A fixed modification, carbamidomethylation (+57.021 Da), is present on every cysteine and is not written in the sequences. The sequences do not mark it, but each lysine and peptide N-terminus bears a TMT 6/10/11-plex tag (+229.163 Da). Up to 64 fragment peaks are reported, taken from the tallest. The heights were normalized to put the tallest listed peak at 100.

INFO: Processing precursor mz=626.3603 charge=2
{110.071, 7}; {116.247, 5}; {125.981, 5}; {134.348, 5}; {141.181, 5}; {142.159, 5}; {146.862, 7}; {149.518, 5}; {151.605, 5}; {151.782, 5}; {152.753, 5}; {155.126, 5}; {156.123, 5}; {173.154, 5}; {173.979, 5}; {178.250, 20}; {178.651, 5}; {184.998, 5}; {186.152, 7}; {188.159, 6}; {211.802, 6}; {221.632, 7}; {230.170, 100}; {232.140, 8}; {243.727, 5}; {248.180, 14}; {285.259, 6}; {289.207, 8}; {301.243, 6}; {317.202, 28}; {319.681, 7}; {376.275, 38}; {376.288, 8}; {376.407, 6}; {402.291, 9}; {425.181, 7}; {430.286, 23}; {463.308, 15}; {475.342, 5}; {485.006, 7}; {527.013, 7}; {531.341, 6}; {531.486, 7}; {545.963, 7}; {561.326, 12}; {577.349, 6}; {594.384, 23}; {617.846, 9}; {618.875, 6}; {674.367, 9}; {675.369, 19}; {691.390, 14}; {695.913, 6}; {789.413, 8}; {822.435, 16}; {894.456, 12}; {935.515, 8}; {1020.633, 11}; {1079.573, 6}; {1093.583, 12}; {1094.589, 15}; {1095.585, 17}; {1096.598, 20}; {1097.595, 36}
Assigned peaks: y1 +K = 376.275 | y2 +S = 463.308 | y3 +N = 577.349 | y4 +N = 691.390 | y5 +M = 822.435 | y6 +L = 935.515 | b1 +S = 317.202 | b2 +L = 430.286 | b3 +M = 561.326 | b4 +N = 675.369 | b5 +N = 789.413 | y4-NH3 = 674.367 | a1 = 289.207 | a2 = 402.291 | p-NH3^2+ = 617.846 | intact tag = 230.170
Possible identities:
1) SLMNNSK	very strong
Modified residues: only the fixed ones | Formula: C47[13C]8H96N12[15N]2O16S | Mass error: +0.2 ppm | Matched intensity: 44% | Cleavages seen: 6 of 6 | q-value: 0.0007 | From protein: Proteasome adapter and scaffold protein ECM29 (ECPAS, Q5VYK3) | Protein positions: 700-706 | Organism: Homo sapiens | Observed mass: 1250.706 Da | Stretches of unproven order: none

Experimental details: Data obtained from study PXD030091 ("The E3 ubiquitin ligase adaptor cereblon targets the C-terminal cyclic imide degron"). Species listed for the study: Homo sapiens and Bos taurus. Sample conditions: strain: MM.1S; material: cells. Protein digestion was performed with trypsin. Recorded with HCD fragmentation (instrument: Orbitrap Fusion Lumos).